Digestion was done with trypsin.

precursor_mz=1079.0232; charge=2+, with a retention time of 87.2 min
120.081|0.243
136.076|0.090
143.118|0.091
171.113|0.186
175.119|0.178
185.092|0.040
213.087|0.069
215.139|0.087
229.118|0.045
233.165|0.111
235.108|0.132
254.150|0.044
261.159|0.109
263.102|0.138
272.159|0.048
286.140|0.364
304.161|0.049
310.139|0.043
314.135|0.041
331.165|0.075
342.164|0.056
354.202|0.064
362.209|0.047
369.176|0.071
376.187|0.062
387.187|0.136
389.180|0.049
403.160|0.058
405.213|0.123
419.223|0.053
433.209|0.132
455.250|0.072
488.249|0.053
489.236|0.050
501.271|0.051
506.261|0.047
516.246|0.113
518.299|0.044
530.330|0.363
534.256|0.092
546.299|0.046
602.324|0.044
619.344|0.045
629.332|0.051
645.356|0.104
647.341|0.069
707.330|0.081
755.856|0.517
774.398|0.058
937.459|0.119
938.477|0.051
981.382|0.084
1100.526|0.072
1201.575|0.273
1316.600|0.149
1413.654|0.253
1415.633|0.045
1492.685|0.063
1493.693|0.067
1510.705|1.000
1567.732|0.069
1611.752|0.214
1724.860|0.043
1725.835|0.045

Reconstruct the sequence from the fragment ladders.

The precursor at m/z 1079.0232, charge 2+, has a neutral mass of 2156.032 Da.

The y ladder begins at 19.018 (water plus a proton) and is read from the C-terminus:
y1 175.119: +156.101 = R
y2 304.161: +129.042 = E
y4 530.330: +226.169 = maybe L/I + L/I
y5 645.356: +115.026 = D
y6 774.398: +129.042 = E
y7 937.459: +163.061 = Y
y8 1100.526: +163.067 = Y
y9 1201.575: +101.049 = T
y10 1316.600: +115.025 = D
y11 1413.654: +97.054 = P
y12 1510.705: +97.051 = P
y13 1611.752: +101.047 = T
MH+ minus the last y ion: 545.29 = a gap (residues unknown)

b series (read from the N-terminus; start 1.007, a proton):
b2 171.113: +170.106 = perhaps A + V, or G + L/I (order unknown)
b3 286.140: +115.027 = D
b4 433.209: +147.069 = F
b6 647.341: +214.132 = perhaps L/I + T (order unknown)

From b 433.209, y 1611.752 and the neutral mass: 113.09 = L/I

Together the steps give <170.106>DFLTPPDTYYED<226.169>ER, with each open stretch written as its mass. Any L could be I.

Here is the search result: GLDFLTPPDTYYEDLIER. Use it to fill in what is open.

GL accounts for the 170.106 gap (calc. 170.106).
LI accounts for the 226.169 gap (calc. 226.168).
Its calculated mass is 2156.031 Da, and the precursor gives 2156.032.

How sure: 99%
Identified fragments: 120.081 -> Imm-F | 136.076 -> Imm-Y | 143.118 -> a2 | 171.113 -> b2 | 175.119 -> y1 | 185.092 -> internal-PD-28 | 213.087 -> internal-PD | 215.139 -> internal-LT | 229.118 -> internal-LD | 233.165 -> internal-FL-28 | 235.108 -> internal-DF-28 | 261.159 -> internal-FL | 263.102 -> internal-DF | 286.140 -> b3 | 304.161 -> y2 | 310.139 -> internal-PPD | 314.135 -> internal-PDT | 362.209 -> internal-FLT | 376.187 -> internal-LDF | 405.213 -> a4 | 433.209 -> b4 | 530.330 -> y4 | 619.344 -> a6 | 629.332 -> b6-18 | 645.356 -> y5 | 647.341 -> b6 | 707.330 -> y11^2 | 755.856 -> y12^2 | 774.398 -> y6 | 937.459 -> y7 | 1100.526 -> y8 | 1201.575 -> y9 | 1316.600 -> y10 | 1413.654 -> y11 | 1492.685 -> y12-18 | 1493.693 -> y12-18 M+1 | 1510.705 -> y12 | 1611.752 -> y13